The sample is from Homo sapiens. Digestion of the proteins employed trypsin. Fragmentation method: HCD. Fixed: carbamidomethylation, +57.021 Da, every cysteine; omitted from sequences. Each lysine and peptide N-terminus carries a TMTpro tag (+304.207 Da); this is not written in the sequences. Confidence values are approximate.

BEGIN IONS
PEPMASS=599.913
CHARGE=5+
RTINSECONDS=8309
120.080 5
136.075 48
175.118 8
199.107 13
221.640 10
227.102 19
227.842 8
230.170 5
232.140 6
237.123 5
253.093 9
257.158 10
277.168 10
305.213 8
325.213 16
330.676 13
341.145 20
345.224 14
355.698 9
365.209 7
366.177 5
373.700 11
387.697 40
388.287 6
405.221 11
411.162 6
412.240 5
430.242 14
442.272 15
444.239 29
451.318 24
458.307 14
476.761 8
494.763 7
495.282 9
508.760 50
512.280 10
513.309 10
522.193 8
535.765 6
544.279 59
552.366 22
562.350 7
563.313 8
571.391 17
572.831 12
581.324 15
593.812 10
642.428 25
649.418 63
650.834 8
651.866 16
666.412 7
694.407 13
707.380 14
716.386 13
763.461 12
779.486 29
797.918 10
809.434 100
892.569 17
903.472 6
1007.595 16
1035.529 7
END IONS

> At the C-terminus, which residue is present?
The residue is arginine (R).

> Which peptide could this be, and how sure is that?
1. HAM[Oxidation]NLEAVNTYEGTHDIHALILGR (prob. 0.99)

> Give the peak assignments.
b7 2+ 544.279, b6 2+ 508.760, immonium Y 136.075, b4 2+ 387.697, y7 779.486, b5 2+ 444.239, y6 642.428, y5 571.391, y8 892.569, y12 2+ 651.866, y9 1007.595, b1 442.272, y4 458.307, y3 345.224, y13-H2O 2+ 707.380, y13 2+ 716.386, b3 2+ 330.676, y10 2+ 572.831, y14 2+ 797.918, b8 2+ 593.812, b2 2+ 257.158, b2 513.309, b1 2+ 221.640, int. HD 253.093, intact tag 305.213, y1 175.118, b9 2+ 650.834, b7-NH3 2+ 535.765, int. GTHD 411.162, y2 232.140, int. HDI 366.177

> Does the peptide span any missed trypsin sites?
There are none.

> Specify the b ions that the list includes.
b1, b2, b3, b4, b5, b6, b7, b8 and b9.